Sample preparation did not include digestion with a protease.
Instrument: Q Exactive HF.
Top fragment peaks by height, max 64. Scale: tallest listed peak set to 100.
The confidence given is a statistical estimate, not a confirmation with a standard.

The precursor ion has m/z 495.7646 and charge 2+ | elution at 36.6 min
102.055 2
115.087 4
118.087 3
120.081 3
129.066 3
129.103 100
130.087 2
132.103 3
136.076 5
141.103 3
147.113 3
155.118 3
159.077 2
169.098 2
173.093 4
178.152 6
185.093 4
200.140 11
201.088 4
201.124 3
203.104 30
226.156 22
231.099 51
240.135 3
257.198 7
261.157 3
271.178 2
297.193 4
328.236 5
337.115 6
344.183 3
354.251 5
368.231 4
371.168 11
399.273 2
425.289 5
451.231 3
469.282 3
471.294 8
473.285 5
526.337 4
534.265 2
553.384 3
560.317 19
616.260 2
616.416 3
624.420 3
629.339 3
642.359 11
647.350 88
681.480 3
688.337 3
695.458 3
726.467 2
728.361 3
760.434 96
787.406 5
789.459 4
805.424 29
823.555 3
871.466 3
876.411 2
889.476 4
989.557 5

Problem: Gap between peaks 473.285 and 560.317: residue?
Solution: The gap amounts to 87.032; the matching residue is serine (S) at residue mass 87.032.

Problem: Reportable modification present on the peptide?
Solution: Modifications to report: none.

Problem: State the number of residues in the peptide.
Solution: Residue count: 9.

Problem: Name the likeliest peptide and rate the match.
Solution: TEISSARNI [secure, 99%]

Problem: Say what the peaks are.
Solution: y7 at 760.43, y6 at 647.35, b2 at 231.10, a2 at 203.10, y5 at 560.32, y4 at 473.29, y8 at 889.48, b3 at 344.18, y1 at 132.10, y8-18 at 871.47, int IS at 201.12, y6-18 at 629.34, b7-17 at 728.36, int SA at 159.08, imm. E at 102.06

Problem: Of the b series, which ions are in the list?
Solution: b2 and b3.

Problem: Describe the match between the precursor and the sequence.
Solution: A theoretical m/z of 495.7644 puts the error at +0.5 ppm.

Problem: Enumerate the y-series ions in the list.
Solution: y1, y4, y5, y6, y7 and y8.

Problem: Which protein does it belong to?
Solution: Alsin (ALS2, Q96Q42), residues 328 to 336.